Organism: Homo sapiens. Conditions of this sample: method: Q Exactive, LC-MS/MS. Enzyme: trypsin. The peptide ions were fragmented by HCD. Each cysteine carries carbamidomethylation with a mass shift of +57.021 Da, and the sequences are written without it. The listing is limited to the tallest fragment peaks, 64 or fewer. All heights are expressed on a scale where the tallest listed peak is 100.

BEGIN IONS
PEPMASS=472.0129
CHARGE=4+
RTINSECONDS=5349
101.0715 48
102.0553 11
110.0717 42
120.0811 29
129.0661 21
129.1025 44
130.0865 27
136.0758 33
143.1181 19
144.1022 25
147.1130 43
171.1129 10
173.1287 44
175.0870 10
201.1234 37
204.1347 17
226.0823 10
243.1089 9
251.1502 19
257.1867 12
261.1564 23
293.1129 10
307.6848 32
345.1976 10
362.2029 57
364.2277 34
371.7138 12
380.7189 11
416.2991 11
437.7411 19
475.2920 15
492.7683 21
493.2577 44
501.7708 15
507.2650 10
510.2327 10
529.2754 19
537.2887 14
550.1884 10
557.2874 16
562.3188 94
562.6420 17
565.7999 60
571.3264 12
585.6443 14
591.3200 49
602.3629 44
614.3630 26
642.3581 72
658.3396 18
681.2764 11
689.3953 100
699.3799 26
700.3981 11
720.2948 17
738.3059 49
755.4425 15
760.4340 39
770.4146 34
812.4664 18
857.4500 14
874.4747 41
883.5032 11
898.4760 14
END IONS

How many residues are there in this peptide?
A total of 18 residues.

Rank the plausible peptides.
{"LSVRDALGAQNASGERIK": "secure"}

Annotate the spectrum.
Imm-Q 101.0715
Imm-E 102.0553
internal GA 129.0661
y1-H2O 129.1025
y1-NH3 130.0865
internal LG-CO 143.1181
y1 147.1130
internal LG 171.1129
a2 173.1287
b2 201.1234
internal QN 243.1089
y6++ 345.1976
y7-H2O++ 371.7138
y7++ 380.7189
y3 416.2991
y8++ 437.7411
y9-H2O++ 492.7683
y9-NH3++ 493.2577
y9++ 501.7708
y10++ 537.2887
y11-NH3++ 557.2874
y11++ 565.7999
b5 571.3264
y17+++ 591.3200
y5 602.3629
a6 614.3630
b6 642.3581
y6 689.3953
b7 755.4425
y7 760.4340
b8 812.4664
y8-NH3 857.4500
y8 874.4747
b9 883.5032